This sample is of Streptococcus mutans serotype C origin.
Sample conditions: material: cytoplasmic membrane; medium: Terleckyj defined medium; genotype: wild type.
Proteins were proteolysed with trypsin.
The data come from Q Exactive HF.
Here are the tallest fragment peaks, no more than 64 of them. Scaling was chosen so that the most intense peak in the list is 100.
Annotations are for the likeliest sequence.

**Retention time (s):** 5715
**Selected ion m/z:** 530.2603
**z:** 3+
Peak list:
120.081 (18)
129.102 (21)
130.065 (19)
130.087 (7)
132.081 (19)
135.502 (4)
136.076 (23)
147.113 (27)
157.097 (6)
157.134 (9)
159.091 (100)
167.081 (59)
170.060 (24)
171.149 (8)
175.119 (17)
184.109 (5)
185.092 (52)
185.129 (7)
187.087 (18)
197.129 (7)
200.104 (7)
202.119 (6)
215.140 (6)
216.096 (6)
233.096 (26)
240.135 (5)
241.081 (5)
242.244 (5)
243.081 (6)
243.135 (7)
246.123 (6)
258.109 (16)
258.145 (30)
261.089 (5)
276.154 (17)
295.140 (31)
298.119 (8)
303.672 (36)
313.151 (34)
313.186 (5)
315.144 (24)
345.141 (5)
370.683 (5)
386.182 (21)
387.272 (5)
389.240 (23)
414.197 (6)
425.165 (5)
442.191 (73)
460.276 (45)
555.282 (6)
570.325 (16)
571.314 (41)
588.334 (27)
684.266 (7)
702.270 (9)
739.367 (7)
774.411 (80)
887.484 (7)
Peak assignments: y1 (147.113), y2 (276.154), y3 (389.240), y4 (460.276), y5 (588.334), y6 (774.411), y7 (887.484), b2 (261.089), b6 (702.270), y1-18 (129.102), y1-17 (130.087), y2-18 (258.145), y5-18 (570.325), y5-17 (571.314), b2-18 (243.081), b6-18 (684.266), a2 (233.096), int PS-28 (157.097), int AL-28 (157.134), int PS-18 (167.081), int PS (185.092), int AL (185.129), int QA (200.104), int EI-28 (215.140), int SQ (216.096), int EI (243.135), int QE (258.109), int PSQ-18 (295.140), int PSQ (313.151), int QAL (313.186), int WQ (315.144), int SQE (345.141), int WQA (386.182), int PSQE (442.191), Imm-W (159.091)
Shortlist: {"EMPSQEIWQALEK": "99%"}
Modified residues: none
Calculated monoisotopic mass: 1587.7603 Da
Precursor mass error: -0.8 ppm
Share of listed intensity explained: 76%
Source protein: Shikimate dehydrogenase (NADP(+)) (aroE, Q8DUW3)
Location: 272-284
Observed mass: 1587.759 Da
Order not shown by the fragments: E1-M2, P3-E6